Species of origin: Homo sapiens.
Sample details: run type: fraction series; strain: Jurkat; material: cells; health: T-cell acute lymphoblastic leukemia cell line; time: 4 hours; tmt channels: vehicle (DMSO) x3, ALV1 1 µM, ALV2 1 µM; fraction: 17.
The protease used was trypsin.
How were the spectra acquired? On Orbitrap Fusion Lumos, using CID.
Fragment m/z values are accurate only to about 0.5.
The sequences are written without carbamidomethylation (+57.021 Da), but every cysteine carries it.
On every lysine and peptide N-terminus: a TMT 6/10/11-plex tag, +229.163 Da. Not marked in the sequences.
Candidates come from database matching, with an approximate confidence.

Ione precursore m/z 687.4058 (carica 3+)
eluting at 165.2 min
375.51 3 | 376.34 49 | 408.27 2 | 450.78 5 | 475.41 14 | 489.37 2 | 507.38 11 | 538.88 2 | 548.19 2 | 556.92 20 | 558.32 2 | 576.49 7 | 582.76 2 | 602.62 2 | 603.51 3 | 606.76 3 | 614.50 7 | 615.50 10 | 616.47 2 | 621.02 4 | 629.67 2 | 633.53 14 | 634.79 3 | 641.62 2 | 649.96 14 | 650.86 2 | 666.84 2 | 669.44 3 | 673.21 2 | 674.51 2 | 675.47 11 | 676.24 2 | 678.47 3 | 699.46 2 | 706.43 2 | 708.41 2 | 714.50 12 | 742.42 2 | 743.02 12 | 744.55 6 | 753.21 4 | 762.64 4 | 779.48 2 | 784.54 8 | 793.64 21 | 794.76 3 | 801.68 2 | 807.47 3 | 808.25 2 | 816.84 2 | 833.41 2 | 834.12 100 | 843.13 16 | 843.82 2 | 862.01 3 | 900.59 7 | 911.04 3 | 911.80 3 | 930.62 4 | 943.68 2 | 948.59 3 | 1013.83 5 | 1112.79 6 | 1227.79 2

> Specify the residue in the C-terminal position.
It is lysine (K).

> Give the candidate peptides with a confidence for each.
VLSASNVLVDAEGTVK - 99%

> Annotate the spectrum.
mz,ion
376.34,y1
475.41,y2
576.49,y3
633.53,y4
762.64,y5
948.59,y7
900.59,b7
1013.83,b8
507.38,b8(2+)
1112.79,b9
556.92,b9(2+)
1227.79,b10
614.50,b10(2+)
649.96,b11(2+)
714.50,b12(2+)
743.02,b13(2+)
793.64,b14(2+)
843.13,b15(2+)
615.50,y4-H2O
744.55,y5-H2O
930.62,y7-H2O
834.12,b15-H2O(2+)

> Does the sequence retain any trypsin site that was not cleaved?
No.

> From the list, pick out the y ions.
y1, y2, y3, y4, y5 and y7.